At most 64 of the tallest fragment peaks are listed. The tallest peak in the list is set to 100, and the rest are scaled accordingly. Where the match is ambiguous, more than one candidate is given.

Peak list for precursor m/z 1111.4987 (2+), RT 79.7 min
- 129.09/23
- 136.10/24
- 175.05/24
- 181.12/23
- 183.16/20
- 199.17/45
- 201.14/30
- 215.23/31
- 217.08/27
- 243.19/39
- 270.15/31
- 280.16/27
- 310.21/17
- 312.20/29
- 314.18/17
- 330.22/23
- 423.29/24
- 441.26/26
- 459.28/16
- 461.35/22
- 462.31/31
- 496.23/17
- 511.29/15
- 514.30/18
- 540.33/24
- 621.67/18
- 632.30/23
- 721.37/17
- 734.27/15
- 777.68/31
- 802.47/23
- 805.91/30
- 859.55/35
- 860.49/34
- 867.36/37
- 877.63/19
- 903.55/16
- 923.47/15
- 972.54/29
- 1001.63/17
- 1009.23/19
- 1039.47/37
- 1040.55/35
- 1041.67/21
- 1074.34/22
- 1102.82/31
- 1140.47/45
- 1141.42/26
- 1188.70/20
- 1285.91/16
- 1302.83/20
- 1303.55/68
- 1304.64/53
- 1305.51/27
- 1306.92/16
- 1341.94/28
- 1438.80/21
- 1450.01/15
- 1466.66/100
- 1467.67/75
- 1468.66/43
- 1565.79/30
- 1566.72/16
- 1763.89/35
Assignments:
175.05: y1+
462.31: y3+
867.36: y6+
1039.47: y8+
1140.47: y9+
1303.55: y10+
1466.66: y11+
1565.79: y12+
1763.89: y14+
243.19: b2+
330.22: b3+
459.28: b4+
312.20: b3-H2O+
441.26: b4-H2O+
215.23: a2+
1102.82: parent-H2O++
136.10: Y immonium
1141.42: y9+ 13C
1304.64: y10+ 13C
1467.67: y11+ 13C
1566.72: y12+ 13C
Likeliest peptide: ELSEPTVYYTGDFEEWTR
Match confidence: 99%
Theoretical neutral mass: 2220.9851 Da
Error: -1.0 ppm
Bonds covered: 11 of 17
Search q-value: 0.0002

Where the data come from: Sampled organism(s): Mus musculus. The peptides come from proteins digested with trypsin. Precursors were fragmented using HCD; instrument: Orbitrap Fusion Lumos. Expect fragment mass errors of up to 0.5 m/z.